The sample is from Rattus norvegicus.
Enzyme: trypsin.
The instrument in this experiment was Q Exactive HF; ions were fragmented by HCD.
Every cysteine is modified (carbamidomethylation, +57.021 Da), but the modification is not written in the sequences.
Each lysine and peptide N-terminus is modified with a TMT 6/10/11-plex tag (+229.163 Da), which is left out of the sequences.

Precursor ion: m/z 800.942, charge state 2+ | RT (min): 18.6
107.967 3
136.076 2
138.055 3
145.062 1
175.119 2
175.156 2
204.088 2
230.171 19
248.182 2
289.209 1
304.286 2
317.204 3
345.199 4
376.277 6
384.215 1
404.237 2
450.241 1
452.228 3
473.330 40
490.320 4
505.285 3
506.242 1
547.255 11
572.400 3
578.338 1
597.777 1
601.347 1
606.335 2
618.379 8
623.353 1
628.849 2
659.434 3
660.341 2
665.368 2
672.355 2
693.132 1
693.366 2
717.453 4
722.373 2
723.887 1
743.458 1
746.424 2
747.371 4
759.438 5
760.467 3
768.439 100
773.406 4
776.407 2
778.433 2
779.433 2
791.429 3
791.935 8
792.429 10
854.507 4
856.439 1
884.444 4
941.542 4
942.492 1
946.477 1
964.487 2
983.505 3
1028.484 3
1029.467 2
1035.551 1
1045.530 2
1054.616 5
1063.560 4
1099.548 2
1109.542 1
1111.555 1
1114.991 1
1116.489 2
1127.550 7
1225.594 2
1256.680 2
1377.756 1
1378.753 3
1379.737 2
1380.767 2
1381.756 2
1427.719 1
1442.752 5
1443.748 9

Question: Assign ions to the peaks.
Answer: 230.171 cleaved tag | 547.255 b_3 | 792.429 precursor-NH3++ | 618.379 y_3 | 791.935 precursor-H2O++ | 376.277 y_1 | 1054.616 y_7 | 747.371 b_5 | 884.444 b_6 | 345.199 b_1 | 717.453 y_4 | 490.320 y_2 | 941.542 y_6 | 854.507 y_5 | 317.204 a_1 | 983.505 b_7 | 452.228 int SHVQ | 404.237 a_2 | 660.341 b_4 | 628.849 y_9++ | 1256.680 y_9 | 1225.594 b_9 | 1111.555 b_8 | 856.439 a_6 | 601.347 y_3-NH3

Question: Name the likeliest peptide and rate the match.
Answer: DSDLSHVQNK
Confidence: 0.99
Lower-ranked matches: n/a

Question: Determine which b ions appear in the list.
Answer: b1, b3, b4, b5, b6, b7, b8 and b9.